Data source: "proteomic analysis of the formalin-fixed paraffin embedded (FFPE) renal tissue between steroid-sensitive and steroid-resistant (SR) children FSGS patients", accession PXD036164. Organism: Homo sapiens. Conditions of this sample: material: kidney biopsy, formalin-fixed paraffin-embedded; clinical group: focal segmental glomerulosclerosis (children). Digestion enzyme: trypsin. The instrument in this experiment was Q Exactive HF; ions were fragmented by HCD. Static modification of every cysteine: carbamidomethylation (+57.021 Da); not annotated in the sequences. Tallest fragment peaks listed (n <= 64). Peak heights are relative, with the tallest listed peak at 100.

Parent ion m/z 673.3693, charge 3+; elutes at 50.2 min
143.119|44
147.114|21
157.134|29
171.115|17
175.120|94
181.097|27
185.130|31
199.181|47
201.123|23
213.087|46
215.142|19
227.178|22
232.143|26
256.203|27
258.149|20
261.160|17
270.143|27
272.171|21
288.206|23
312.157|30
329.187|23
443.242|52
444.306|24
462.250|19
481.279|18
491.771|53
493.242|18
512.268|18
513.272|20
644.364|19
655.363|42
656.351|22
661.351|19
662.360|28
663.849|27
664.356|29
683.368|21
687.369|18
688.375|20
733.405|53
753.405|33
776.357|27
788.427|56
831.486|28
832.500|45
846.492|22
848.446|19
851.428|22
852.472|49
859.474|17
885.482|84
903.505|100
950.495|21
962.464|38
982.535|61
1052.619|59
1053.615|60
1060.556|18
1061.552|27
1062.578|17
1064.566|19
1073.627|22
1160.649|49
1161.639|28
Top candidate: no reliable match